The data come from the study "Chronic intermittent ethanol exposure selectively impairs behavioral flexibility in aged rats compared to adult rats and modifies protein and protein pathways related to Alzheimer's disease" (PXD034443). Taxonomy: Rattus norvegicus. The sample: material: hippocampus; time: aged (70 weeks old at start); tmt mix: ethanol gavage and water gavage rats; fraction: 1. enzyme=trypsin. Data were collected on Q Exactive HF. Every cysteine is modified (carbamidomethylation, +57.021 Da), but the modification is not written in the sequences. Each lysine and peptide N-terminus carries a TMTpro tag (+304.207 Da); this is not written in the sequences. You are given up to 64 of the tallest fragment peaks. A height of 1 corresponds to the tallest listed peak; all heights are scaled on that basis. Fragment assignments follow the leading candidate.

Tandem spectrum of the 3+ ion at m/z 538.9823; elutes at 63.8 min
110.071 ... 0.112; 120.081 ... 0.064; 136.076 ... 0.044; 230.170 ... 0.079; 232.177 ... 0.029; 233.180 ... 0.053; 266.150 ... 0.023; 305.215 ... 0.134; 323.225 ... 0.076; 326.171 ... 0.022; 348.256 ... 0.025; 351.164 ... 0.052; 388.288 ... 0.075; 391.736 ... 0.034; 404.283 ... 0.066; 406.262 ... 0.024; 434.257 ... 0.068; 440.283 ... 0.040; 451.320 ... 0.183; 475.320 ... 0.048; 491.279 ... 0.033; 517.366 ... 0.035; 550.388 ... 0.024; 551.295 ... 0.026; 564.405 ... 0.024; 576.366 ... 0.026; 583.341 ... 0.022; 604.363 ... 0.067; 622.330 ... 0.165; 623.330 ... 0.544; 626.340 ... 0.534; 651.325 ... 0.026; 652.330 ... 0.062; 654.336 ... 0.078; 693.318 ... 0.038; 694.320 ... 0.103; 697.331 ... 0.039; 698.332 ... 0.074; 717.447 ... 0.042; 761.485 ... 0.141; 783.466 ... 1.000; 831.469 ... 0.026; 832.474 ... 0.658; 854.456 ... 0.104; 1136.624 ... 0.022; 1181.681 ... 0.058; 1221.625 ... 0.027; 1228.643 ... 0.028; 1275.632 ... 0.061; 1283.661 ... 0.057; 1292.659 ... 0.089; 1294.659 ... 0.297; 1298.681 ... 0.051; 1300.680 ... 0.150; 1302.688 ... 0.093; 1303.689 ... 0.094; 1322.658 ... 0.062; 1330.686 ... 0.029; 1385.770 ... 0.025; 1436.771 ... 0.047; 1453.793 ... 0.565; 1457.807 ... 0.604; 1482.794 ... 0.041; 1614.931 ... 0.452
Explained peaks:
| m/z | ion |
|---|---|
| 451.320 | y1 +K |
| 550.388 | y2 +V |
| 761.485 | y4 +PN |
| 1181.681 | y8 |
| 434.257 | b1 +E |
| 491.279 | b2 +G |
| 604.363 | b3 +L |
| 717.447 | b4 +L |
| 854.456 | b5 +D[+21.9819] |
| 406.262 | a1 |
| 576.366 | a3 |
| 1614.931 | prec |
| 305.215 | tag ion |
Candidates, best first:
1. EGLLDPNVK with a sodium ion in place of a proton (+21.982 Da); the site is not settled: 40%